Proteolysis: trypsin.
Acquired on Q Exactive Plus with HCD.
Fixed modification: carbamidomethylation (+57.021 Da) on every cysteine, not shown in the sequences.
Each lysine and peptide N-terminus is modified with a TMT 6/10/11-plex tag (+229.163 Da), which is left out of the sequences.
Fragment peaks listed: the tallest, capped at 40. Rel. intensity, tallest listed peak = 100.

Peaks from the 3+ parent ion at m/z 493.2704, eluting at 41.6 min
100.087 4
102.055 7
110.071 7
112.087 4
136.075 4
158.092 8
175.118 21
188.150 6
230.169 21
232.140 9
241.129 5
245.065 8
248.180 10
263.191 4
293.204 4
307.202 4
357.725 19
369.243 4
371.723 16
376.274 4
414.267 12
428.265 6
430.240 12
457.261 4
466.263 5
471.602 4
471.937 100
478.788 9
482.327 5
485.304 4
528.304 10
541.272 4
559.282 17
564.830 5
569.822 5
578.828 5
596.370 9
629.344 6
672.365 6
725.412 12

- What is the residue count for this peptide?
  It contains 10 residues.

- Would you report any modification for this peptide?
  The answer is yes: oxidation on M9.

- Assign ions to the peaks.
  y1 +R	175.118
b3++ +RLN	307.202
b4++ +E	371.723
b5++ +I	428.265
b7++ +EA	528.304
b8++ +T	578.828
y1-NH3	158.092
y4-CH4SO	430.240
y5-CH4SO	559.282
y6-CH4SO	672.365
b2-NH3	482.327
b3-NH3	596.370
b4-NH3	725.412
b8-H2O++	569.822
p-CH4SO+++	471.937
imm E	102.055
imm R-NH3	112.087
whole tag	230.169

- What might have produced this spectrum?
  RLNEIEATM(ox)R, 99%

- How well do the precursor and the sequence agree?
  Error in ppm: -1.9 (calculated m/z 493.2713).

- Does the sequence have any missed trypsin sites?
  1, on the C-terminal side of R1.

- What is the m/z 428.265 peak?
  m/z 428.265 represents b5++, namely the first 5 residues (RLNEI), charge 2+.

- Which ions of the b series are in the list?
  b3, b4, b5, b7 and b8.